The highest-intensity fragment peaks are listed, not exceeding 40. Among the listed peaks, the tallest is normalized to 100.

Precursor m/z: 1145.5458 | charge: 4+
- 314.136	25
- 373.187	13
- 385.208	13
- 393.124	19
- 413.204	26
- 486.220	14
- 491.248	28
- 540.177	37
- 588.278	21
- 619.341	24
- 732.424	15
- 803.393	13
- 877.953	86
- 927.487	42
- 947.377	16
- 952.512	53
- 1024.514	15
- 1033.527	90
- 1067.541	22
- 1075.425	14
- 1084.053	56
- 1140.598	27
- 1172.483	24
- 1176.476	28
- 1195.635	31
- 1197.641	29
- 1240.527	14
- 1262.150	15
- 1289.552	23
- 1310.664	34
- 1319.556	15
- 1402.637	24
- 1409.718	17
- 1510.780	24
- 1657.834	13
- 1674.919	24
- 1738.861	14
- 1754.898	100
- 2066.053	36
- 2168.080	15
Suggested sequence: VEAVDADC[+57.0215]SPQFSQIC[+57.0215]SYEIITPDVPFTVDKDGYIKNTEK (90%)
PTMs: carbamidomethylation on C8 and carbamidomethylation on C16
Elemental formula: C201H308N48O70S2
Calculated mass: 4578.1458 Da
Precursor mass error: +1.8 ppm
Bond coverage: 18 of 39
From protein: Calsyntenin-1 (CLSTN1, O94985)
Position in protein: 185-224
Residues whose order the peaks leave open: V1-S9, P10-Q11, S13-I20, P23-D24, G33-Y34, N37-K40
Assigned peaks: {"314.136": "TPD internal", "373.187": "PQF internal", "413.204": "TPDV internal", "491.248": "y4", "540.177": "C[+57.0215]SYE internal", "588.278": "PQFSQ internal", "619.341": "y5", "732.424": "y6", "877.953": "y15++", "927.487": "y16++", "947.377": "b9", "952.512": "y8", "1024.514": "y18-H2O++", "1033.527": "y18++", "1067.541": "y9", "1084.053": "y19++", "1140.598": "y20++", "1172.483": "b11", "1195.635": "y10", "1310.664": "y11", "1319.556": "b12", "1409.718": "y12", "1510.780": "y13", "1657.834": "y14", "1754.898": "y15", "2066.053": "y18"}

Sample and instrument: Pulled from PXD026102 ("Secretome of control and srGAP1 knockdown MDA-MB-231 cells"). Taxon: Homo sapiens. Sample conditions: strain: MDA-MB-231; material: conditioned medium (secretome); health: breast cancer; time: 48 h conditioning. Protein cleavage by trypsin. MS used: Q Exactive HF.